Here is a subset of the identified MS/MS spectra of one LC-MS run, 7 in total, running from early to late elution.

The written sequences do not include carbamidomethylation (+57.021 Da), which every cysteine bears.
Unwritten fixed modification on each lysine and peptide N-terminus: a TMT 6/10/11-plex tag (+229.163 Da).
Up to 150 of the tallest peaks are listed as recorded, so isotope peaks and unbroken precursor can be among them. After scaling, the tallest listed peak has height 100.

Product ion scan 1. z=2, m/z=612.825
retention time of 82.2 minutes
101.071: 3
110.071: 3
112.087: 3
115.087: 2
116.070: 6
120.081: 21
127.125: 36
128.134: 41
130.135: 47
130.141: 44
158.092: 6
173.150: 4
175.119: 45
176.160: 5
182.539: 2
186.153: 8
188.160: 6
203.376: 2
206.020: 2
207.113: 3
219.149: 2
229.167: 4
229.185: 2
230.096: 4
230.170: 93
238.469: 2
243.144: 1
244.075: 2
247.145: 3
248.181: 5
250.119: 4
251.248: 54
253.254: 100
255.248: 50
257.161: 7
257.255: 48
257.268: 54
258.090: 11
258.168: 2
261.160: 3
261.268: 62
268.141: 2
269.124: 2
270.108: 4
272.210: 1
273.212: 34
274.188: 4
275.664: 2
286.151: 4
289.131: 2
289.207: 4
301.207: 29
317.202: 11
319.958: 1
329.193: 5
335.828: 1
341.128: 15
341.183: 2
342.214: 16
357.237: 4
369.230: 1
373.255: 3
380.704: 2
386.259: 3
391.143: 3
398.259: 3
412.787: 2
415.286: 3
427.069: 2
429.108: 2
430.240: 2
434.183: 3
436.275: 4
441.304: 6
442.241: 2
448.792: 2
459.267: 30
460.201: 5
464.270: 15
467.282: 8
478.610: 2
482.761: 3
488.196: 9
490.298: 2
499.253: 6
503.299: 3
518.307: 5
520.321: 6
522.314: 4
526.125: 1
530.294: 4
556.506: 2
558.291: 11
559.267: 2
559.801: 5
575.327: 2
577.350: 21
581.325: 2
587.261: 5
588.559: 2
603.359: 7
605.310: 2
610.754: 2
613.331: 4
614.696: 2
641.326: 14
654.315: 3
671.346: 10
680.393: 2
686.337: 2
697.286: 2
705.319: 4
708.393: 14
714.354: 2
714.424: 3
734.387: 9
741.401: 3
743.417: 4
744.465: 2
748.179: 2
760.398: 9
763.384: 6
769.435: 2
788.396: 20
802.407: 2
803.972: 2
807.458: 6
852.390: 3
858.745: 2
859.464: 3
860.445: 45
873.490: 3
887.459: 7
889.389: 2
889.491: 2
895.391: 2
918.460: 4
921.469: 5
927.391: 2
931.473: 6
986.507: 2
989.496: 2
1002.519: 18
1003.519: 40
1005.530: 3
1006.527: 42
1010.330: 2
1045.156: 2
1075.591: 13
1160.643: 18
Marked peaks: 230.170 (tag ion); 130.135 (tag reporter); 175.119 (y_1); 860.445 (y_7-CH4SO); 130.141 (tag reporter); 128.134 (tag reporter); 127.125 (tag reporter); 273.212 (a_1); 301.207 (b_1); 120.081 (imm. F); 788.396 (b_5-CH4SO); 641.326 (b_4-CH4SO); 558.291 (b_3); 257.161 (y_2-NH3); 603.359 (y_5-CH4SO); 887.459 (b_6-CH4SO); 520.321 (y_4); 158.092 (y_1-NH3); 274.188 (y_2); 705.319 (b_4); 530.294 (a_3); 852.390 (b_5); 503.299 (y_4-NH3); 112.087 (imm. R-NH3); 398.259 (b_2); 373.255 (y_3)
Peptide call: APCM[+15.9949]FVVR
Reliability: 90%
Organism: Mytilus galloprovincialis

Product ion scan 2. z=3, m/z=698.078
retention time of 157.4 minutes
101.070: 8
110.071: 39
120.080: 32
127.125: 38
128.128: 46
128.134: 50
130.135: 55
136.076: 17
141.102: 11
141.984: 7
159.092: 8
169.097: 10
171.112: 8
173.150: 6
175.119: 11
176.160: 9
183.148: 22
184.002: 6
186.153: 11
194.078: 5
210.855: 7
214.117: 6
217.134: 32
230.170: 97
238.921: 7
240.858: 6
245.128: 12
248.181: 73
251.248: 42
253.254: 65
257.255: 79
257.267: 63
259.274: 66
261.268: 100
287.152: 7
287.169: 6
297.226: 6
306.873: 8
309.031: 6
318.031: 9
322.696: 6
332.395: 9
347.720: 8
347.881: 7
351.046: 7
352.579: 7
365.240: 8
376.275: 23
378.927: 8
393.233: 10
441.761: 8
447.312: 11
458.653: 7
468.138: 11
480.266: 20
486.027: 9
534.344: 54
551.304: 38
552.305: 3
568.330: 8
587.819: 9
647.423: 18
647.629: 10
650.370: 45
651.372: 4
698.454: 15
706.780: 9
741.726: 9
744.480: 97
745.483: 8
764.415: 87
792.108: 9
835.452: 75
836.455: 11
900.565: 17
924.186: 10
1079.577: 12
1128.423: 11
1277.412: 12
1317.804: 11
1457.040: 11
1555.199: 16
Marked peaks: 744.480 (y_5); 230.170 (tag ion); 764.415 (b_5); 835.452 (b_6); 130.135 (tag reporter); 534.344 (y_3); 128.134 (tag reporter); 128.128 (tag reporter); 650.370 (b_4); 127.125 (tag reporter); 551.304 (b_3); 120.080 (imm. F); 376.275 (y_1); 480.266 (b_2); 647.423 (y_4); 900.565 (y_7); 136.076 (imm. Y); 1079.577 (b_8); 447.312 (y_2); 836.455 (b_6 isotope); 393.233 (b_1); 745.483 (y_5 isotope); 365.240 (a_1); 651.372 (b_4 isotope); 552.305 (b_3 isotope)
Peptide call: YSAVNAPFLGVPLSAK
Reliability: 99%
Organism: Mytilus galloprovincialis

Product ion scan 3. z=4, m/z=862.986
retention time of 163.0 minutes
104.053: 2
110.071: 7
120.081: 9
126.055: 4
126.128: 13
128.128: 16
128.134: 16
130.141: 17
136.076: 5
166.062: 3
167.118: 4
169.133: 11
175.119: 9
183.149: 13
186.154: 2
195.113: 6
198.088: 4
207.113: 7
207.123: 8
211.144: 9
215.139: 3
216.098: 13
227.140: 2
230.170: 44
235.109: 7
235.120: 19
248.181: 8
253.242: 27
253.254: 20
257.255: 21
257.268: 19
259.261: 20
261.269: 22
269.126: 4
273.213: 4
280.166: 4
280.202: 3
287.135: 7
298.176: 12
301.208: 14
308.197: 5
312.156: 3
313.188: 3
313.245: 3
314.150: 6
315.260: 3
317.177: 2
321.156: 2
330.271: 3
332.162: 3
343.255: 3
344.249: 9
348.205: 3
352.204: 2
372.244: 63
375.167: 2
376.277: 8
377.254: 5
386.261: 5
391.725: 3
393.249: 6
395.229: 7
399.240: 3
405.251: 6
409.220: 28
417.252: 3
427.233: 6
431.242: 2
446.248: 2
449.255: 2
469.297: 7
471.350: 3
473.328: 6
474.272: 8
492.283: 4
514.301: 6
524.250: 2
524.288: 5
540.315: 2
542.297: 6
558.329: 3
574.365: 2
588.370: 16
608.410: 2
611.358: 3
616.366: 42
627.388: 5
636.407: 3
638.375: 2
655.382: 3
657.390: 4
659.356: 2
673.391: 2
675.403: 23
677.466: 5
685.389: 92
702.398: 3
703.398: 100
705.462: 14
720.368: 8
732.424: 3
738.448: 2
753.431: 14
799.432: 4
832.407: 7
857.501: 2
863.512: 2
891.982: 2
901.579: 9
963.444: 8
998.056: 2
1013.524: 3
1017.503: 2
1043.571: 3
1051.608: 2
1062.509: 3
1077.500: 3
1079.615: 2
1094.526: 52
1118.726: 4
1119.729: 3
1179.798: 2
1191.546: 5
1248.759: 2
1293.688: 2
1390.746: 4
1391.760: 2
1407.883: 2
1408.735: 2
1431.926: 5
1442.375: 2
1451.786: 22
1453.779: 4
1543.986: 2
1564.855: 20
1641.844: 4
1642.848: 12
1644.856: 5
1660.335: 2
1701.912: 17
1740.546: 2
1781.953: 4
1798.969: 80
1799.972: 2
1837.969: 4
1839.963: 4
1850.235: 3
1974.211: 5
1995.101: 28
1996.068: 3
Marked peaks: 703.398 (b_5); 685.389 (b_5-H2O); 1798.969 (y_13); 372.244 (b_2); 1094.526 (y_9); 230.170 (tag ion); 616.366 (b_4); 409.220 (y_3); 1995.101 (y_15); 675.403 (a_5); 1451.786 (y_10); 1564.855 (y_11); 235.120 (int PH); 1701.912 (y_12); 130.141 (tag reporter); 128.128 (tag reporter); 588.370 (a_4); 128.134 (tag reporter); 705.462 (int PHLK); 301.208 (b_1); 126.128 (tag reporter); 183.149 (int PI-CO); 298.176 (int PIS); 120.081 (imm. F); 901.579 (int PVPHLK); 344.249 (a_2); 175.119 (y_1); 211.144 (int PI); 720.368 (y_6); 207.123 (int PH-CO); 207.113 (int FS-CO); 395.229 (int PPIS); 469.297 (b_3); 110.071 (imm. H); 235.109 (int FS); 405.251 (int PPPI); 314.150 (int PFS-H2O); 542.297 (int PPISF); 195.113 (int PP); 308.197 (int PPI); 136.076 (imm. Y); 273.213 (a_1); 280.166 (int PIS-H2O); 1781.953 (y_13-NH3); 492.283 (int PPPIS); 167.118 (int PP-CO); 655.382 (int PPISFI); 348.205 (int PHL); 1077.500 (y_9-NH3); 558.329 (int PISFI); 732.424 (int KPNY); 312.156 (int PVD); 471.350 (int LK); 332.162 (int PFS); 431.242 (int PVPH); 524.250 (y_4); 998.056 (y_15^2+); 321.156 (y_2-NH3); 1799.972 (y_13 isotope); 375.167 (int PNY); 608.410 (int HLK)
Peptide call: AAPFSPPPISFIPVPHLKPNYPVDAYR
Reliability: 99%
Organism: Mytilus galloprovincialis

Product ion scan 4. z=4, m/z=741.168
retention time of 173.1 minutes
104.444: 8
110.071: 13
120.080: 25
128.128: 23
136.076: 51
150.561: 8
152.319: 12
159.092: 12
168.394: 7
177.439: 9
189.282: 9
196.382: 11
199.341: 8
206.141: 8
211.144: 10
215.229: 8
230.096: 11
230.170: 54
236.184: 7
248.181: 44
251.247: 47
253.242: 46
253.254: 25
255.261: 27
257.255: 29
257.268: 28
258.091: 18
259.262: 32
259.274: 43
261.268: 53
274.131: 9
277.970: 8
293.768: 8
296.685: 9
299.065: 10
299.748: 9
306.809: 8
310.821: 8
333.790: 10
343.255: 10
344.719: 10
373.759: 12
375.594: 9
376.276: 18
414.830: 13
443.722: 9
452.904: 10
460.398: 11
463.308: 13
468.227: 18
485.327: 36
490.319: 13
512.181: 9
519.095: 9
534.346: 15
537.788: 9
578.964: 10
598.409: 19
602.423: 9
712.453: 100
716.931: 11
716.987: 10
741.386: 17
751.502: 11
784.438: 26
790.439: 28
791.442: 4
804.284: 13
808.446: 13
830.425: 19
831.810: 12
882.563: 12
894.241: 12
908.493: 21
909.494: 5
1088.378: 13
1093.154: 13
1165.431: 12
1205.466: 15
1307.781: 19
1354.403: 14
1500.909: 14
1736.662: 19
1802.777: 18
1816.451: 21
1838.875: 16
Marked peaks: 712.453 (b_5); 230.170 (tag ion); 136.076 (imm. Y); 485.327 (b_3); 784.438 (y_5); 128.128 (tag reporter); 598.409 (b_4); 1307.781 (y_10); 468.227 (int PCPL); 376.276 (y_1); 534.346 (y_3); 463.308 (y_2); 882.563 (b_7)
Peptide call: GVVINVASASGVNPCPLLTVYSASK
Reliability: 90%

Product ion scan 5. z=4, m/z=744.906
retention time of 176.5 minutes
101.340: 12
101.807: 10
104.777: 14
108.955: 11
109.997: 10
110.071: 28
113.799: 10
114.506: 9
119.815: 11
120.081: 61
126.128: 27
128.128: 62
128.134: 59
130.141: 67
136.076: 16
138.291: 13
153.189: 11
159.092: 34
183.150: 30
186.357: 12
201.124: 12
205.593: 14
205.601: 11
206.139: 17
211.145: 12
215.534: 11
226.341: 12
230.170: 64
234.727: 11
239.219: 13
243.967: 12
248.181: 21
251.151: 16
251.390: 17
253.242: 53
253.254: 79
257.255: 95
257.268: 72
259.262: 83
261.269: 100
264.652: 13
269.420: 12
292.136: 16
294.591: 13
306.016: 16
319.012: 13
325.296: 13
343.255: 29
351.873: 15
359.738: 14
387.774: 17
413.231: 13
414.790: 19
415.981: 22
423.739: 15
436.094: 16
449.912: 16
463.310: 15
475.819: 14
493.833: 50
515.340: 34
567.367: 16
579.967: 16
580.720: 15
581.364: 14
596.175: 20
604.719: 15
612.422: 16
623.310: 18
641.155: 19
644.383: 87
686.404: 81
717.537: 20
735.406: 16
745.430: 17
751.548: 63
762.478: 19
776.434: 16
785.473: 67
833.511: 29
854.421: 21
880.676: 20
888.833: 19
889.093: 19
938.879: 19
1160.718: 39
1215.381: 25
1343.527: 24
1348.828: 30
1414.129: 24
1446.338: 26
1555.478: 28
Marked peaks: 686.404 (b_4); 785.473 (b_5); 130.141 (tag reporter); 230.170 (tag ion); 128.128 (tag reporter); 120.081 (imm. F); 128.134 (tag reporter); 159.092 (imm. W); 833.511 (y_5); 343.255 (b_1); 110.071 (imm. H); 126.128 (tag reporter); 762.478 (y_4); 463.310 (y_2)
Peptide call: INTQVIACSVDSQFTHLAWISK
Reliability: 90%
Organism: Mytilus galloprovincialis

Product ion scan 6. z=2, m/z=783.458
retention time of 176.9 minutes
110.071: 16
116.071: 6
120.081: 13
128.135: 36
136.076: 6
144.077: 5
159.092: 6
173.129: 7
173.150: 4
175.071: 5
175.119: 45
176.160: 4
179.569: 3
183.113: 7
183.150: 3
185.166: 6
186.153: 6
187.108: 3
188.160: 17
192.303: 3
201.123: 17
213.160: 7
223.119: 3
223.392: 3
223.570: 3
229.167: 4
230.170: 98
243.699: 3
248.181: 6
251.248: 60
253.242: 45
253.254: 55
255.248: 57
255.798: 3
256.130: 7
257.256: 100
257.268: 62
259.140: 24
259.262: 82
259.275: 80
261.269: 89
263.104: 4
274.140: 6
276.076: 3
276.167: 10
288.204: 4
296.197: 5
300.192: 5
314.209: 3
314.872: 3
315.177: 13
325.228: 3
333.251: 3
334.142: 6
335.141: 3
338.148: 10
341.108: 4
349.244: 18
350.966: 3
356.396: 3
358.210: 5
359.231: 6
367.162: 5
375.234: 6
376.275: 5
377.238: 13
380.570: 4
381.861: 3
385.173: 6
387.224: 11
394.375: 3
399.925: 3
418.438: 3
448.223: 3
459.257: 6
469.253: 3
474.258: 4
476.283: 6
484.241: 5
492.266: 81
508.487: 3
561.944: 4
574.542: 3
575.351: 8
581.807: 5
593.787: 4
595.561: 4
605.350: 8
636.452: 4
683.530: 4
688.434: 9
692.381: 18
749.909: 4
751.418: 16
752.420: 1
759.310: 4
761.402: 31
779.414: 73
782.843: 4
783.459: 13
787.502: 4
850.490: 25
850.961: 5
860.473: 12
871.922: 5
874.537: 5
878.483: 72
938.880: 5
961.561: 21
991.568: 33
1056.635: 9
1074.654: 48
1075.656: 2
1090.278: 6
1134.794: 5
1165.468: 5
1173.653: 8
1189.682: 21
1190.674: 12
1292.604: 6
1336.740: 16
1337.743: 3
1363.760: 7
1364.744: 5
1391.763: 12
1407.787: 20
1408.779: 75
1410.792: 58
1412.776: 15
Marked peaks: 230.170 (tag ion); 492.266 (b_2); 779.414 (b_5); 878.483 (b_6); 1074.654 (y_10); 175.119 (y_1); 128.135 (tag reporter); 991.568 (b_7); 761.402 (b_5-H2O); 850.490 (a_6); 259.140 (y_2-NH3); 1189.682 (y_11); 961.561 (y_9); 692.381 (b_4); 349.244 (a_1); 751.418 (a_5); 120.081 (imm. F); 783.459 (prec^2+); 377.238 (b_1); 860.473 (b_6-H2O); 387.224 (int ISSV); 276.167 (y_2); 1056.635 (y_10-H2O); 688.434 (y_6); 605.350 (b_3); 575.351 (y_5); 256.130 (int SSV-H2O); 375.234 (y_3); 476.283 (y_4); 274.140 (int SSV); 459.257 (y_4-NH3); 300.192 (int SVI); 874.537 (y_8); 296.197 (int IVT-H2O); 358.210 (y_3-NH3); 787.502 (y_7); 474.258 (b_2-H2O); 314.209 (int IVT); 1075.656 (y_10 isotope); 752.420 (a_5 isotope)
Peptide call: FDISSVIVTVTR
Reliability: 99%
Organism: Mytilus galloprovincialis

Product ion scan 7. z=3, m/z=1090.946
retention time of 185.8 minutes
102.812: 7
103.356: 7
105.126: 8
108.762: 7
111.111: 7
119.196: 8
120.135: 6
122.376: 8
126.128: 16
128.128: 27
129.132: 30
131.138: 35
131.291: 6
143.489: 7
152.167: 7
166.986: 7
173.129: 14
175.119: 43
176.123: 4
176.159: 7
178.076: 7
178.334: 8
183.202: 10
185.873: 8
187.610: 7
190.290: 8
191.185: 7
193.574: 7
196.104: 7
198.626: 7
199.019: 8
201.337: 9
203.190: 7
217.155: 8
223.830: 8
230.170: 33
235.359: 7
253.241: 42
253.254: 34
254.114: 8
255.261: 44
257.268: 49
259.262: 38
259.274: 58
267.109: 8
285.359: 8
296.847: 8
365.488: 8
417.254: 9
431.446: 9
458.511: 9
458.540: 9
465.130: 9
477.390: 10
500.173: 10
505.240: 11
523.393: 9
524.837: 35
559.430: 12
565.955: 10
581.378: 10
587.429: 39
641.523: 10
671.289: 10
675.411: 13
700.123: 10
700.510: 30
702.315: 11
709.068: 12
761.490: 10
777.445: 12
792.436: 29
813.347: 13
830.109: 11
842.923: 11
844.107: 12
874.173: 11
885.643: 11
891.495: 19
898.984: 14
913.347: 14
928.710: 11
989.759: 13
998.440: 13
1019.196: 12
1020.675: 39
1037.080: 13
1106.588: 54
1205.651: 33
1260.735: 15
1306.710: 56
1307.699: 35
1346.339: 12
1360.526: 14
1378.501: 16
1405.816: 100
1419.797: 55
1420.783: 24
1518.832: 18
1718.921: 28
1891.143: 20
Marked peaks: 1405.816 (b_8); 1306.710 (y_12); 1419.797 (y_13); 1106.588 (y_10); 175.119 (y_1); 587.429 (b_1); 524.837 (b_5^2+); 131.138 (tag reporter); 230.170 (tag ion); 1205.651 (y_11); 700.510 (b_2); 129.132 (tag reporter); 792.436 (y_7); 1718.921 (y_16); 128.128 (tag reporter); 891.495 (y_8); 1518.832 (y_14); 126.128 (tag reporter); 559.430 (a_1); 581.378 (b_6^2+); 176.123 (y_1 isotope)
Peptide call: KLPHNLEDFAEVITVNTVGSFNVIR
Reliability: 99%

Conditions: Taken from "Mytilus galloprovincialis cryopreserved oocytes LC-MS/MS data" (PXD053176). The sample derives from Mytilus galloprovincialis. Experimental condition: material: oocytes; multiplexed conditions: seawater control, DMSO 1.5 M, ethylene glycol 1.5 M, each cryoprotectant with flash freezing or monitored slow freezing; fraction: 8. Digest: trypsin. The mass spectrometer was LTQ Orbitrap Elite.